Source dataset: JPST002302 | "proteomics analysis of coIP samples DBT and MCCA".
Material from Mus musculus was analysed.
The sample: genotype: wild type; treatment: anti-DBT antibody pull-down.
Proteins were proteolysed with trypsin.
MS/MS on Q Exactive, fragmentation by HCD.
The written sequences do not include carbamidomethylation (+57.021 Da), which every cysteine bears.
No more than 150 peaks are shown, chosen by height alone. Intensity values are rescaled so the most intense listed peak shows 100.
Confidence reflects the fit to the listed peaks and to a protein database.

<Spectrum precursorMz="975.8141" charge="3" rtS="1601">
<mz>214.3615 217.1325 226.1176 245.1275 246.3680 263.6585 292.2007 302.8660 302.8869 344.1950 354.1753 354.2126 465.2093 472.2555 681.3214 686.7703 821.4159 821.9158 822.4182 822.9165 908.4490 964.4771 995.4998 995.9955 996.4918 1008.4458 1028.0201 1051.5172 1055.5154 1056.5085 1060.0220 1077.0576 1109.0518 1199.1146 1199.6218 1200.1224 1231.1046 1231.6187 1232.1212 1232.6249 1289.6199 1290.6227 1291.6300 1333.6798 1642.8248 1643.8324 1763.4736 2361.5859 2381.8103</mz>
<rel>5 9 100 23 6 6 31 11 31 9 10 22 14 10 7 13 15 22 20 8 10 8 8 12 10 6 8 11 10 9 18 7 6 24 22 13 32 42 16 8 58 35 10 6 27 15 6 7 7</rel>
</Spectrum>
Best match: [Gln->pyro-Glu]-QQPQPFVQSM[Oxidation]LPQKPHFGAVEETFR
Assignment confidence: very likely
Theoretical neutral mass: 2924.4279 Da
Precursor mass error: -2.6 ppm
Share of listed intensity explained: 51%
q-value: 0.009
Protein match: Hydroxysteroid dehydrogenase-like protein 2 (Hsdl2, Q2TPA8)
Residues: 363-387
Protein's organism: Mus musculus
Ions assigned:
681.3214: y5
908.4490: y8
1055.5154: y9
1289.6199: y11
1642.8248: y14
821.9158: y14²⁺
995.4998: y17²⁺
1109.0518: y19²⁺
1231.1046: y21²⁺
465.2093: b4
1077.0576: y19-CH4SO²⁺
1199.1146: y21-CH4SO²⁺
344.1950: internal PFV
354.1753: internal QPQ
354.2126: internal PQK
472.2555: internal QPFV
822.4182: y14²⁺ iso1
822.9165: y14²⁺ iso2
995.9955: y17²⁺ iso1
996.4918: y17²⁺ iso2
1199.6218: y21-CH4SO²⁺ iso1
1200.1224: y21-CH4SO²⁺ iso2
1290.6227: y11 iso1
1291.6300: y11 iso2
1643.8324: y14 iso1